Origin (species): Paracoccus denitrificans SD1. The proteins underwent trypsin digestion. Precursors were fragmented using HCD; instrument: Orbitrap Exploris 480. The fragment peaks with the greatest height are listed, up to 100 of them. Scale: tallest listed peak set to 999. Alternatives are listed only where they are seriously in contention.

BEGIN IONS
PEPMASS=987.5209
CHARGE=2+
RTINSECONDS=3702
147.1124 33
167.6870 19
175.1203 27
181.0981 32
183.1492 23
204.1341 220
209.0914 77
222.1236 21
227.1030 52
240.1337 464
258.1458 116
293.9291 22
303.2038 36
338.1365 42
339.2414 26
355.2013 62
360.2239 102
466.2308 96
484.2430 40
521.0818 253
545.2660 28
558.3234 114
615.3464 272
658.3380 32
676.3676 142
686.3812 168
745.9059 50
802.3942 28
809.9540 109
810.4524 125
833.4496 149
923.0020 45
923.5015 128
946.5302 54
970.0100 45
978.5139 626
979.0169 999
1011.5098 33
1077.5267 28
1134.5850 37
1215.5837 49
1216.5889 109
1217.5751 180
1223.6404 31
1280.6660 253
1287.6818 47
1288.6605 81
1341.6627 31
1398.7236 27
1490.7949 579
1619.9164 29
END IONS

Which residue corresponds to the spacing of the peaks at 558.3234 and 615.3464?
Difference 57.0230, in line with glycine (G) (residue mass 57.0215).

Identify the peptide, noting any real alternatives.
EPEKPIGNYLFAGPTGVGK
Estimated confidence: very strong, 99%

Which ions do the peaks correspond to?
147.1124 y1, 204.1341 y2, 209.0914 b2-H2O, 227.1030 b2, 240.1337 EK-H2O internal, 258.1458 EK internal, 303.2038 y3, 338.1365 b3-H2O, 339.2414 KPI internal, 360.2239 y4, 466.2308 b4-H2O, 484.2430 b4, 558.3234 y6, 615.3464 y7, 676.3676 b6-H2O, 686.3812 y8, 745.9059 y15^2, 809.9540 y16^2, 810.4524 y16^2+i, 833.4496 y9, 923.0020 y18^2, 946.5302 y10, 978.5139 p-H2O^2, 979.0169 p-NH3^2, 1223.6404 y12, 1280.6660 y13, 1288.6605 b11, 1341.6627 b12-H2O, 1398.7236 b13-H2O, 1490.7949 y15

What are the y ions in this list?
y1, y2, y3, y4, y6, y7, y8, y9, y10, y12, y13, y15, y16 and y18.

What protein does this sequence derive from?
ATP-dependent Clp protease, ATP-binding subunit clpA (Pden_3812, A1B8N4), residues 492 to 510.